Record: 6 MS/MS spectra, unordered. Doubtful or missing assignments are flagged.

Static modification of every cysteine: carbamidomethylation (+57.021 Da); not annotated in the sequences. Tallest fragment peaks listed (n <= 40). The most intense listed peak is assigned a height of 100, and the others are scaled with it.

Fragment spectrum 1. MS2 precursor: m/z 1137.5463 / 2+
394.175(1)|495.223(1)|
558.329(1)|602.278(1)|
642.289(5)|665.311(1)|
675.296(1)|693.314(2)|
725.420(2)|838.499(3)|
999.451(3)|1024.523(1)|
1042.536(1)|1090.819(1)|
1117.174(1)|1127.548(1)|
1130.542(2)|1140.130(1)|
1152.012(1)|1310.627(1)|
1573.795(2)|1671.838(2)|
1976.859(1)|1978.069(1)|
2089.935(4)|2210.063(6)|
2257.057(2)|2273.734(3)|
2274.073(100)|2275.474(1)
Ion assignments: y_3 = 394.175 | y_4 = 495.223 | b_5 = 558.329 | y_5 = 642.289 | y_8 = 999.451 | y_16 = 1976.859 | y_17 = 2089.935 | precursor = 2274.073
Best candidate: LALM(+15.99)LNDM(+15.99)ELVEDIFTSCK, probability 90%

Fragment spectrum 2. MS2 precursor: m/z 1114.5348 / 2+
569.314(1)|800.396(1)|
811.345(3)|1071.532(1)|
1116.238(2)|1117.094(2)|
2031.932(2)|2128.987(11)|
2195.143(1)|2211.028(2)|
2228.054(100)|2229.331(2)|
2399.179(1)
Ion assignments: b_5 = 569.314 | y_7 = 811.345 | y_17 = 2031.932 | y_18 = 2128.987 | precursor = 2228.054
Best candidate: VPPFQDCILSFLGFSDEEK, probability 60%

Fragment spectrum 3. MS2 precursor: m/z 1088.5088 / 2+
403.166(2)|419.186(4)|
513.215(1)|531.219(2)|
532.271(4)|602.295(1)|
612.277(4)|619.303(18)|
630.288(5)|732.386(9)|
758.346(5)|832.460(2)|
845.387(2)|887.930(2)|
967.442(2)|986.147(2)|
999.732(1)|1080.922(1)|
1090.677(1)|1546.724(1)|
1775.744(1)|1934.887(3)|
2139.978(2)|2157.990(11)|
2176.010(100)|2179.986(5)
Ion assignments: b_3 = 403.166 | y_3 = 419.186 | b_4-18 = 513.215 | b_4 = 531.219 | y_4 = 532.271 | a_5 = 602.295 | b_5-18 = 612.277 | y_5 = 619.303 | b_5 = 630.288 | y_6 = 732.386 | b_6 = 758.346 | b_7 = 845.387 | y_16^2 = 967.442 | y_13 = 1546.724 | precursor = 2176.010
Best candidate: ELCQVQSNQEEVISLEDR, probability 99%

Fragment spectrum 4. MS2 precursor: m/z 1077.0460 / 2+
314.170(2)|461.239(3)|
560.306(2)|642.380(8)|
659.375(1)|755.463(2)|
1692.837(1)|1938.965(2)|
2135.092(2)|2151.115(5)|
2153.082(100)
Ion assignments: b_3 = 314.170 | b_4 = 461.239 | b_5 = 560.306 | y_6 = 642.380 | b_6 = 659.375 | y_7 = 755.463 | y_16 = 1692.837 | y_18 = 1938.965 | precursor = 2153.082
Best candidate: DVVFVVGEGEDHDIPIGIDK, probability 90%

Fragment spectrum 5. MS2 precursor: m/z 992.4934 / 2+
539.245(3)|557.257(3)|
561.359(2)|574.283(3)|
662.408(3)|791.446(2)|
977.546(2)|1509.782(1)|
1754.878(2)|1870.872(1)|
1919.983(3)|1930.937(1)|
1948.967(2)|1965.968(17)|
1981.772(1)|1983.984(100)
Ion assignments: b_6-17 = 557.257 | y_5 = 561.359 | b_6 = 574.283 | y_6 = 662.408 | y_7 = 791.446 | y_9 = 977.546 | y_14 = 1509.782 | y_17 = 1754.878 | precursor = 1983.984
Best candidate: QTGSTVGM(+15.99)QTSVETSTLLK, probability 90%

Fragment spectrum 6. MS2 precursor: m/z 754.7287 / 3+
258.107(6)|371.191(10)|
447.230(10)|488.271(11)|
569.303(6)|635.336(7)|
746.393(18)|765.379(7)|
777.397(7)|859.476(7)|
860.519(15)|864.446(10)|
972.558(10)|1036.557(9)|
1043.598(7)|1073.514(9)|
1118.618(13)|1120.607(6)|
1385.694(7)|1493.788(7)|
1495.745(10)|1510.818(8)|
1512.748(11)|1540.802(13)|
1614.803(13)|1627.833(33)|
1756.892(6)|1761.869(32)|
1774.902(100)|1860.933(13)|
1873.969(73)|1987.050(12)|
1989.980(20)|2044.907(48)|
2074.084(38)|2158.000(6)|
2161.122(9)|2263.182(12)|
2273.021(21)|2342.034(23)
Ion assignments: b_3-18 = 258.107 | b_4-18 = 371.191 | y_4 = 447.230 | b_5 = 488.271 | b_6 = 635.336 | y_6 = 746.393 | y_7 = 859.476 | y_8 = 972.558 | y_9 = 1043.598 | b_13-18 = 1385.694 | y_13 = 1540.802 | y_14 = 1627.833 | y_15-18 = 1756.892 | y_15 = 1774.902 | y_16 = 1873.969 | y_17 = 1987.050 | y_18 = 2074.084 | y_19 = 2161.122
Best candidate: TSSLVFSCISHALLWISQGR, probability 99%

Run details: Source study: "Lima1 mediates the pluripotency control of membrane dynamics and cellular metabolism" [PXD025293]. Organism: Mus musculus. Proximity-biotinylated lysates (1 mg) digested with LysC/trypsin; biotinylated peptides enriched with anti-biotin antibody beads; C18 Stage tips; nanoElute C18 90 min gradient; timsTOF Pro positive mode PASEF. Digestion enzyme: trypsin. Instrument: timsTOF Pro. Fragment m/z values are singly charged equivalents where a charge could be assigned, and as recorded otherwise.